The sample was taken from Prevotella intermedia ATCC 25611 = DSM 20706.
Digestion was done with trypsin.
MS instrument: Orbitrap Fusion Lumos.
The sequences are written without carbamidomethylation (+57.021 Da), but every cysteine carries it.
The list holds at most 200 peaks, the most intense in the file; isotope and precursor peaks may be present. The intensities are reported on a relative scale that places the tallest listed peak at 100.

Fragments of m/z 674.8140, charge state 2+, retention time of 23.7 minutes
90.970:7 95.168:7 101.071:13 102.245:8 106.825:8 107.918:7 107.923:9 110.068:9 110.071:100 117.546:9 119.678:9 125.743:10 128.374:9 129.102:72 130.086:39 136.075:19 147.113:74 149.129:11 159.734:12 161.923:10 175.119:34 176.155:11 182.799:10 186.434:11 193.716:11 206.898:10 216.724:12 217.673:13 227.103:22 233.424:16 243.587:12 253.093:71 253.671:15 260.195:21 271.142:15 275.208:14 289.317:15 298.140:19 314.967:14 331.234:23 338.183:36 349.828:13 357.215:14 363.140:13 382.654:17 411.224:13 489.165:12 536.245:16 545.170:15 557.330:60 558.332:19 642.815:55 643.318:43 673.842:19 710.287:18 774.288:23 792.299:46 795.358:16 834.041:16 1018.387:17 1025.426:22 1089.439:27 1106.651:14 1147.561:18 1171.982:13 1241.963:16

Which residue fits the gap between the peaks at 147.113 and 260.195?
The peaks are 113.082 apart, matching leucine or isoleucine (L/I) with residue mass 113.084.

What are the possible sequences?
#1 HDQM(+15.99)TYPEALK 99%

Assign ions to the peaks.
101.071 → imm(Q)
110.071 → imm(H)
129.102 → y1-H2O
130.086 → y1-NH3
136.075 → imm(Y)
147.113 → y1
227.103 → internal PE
253.093 → b2
260.195 → y2
298.140 → internal PEA
331.234 → y3
363.140 → b3-H2O
411.224 → y7 2+
557.330 → y5
558.332 → y5 13C
642.815 → prec-CH4SO 2+
643.318 → prec-CH4SO 2+ 13C
774.288 → b6-H2O
792.299 → b6
1018.387 → b8
1089.439 → b9
1147.561 → y10-CH4SO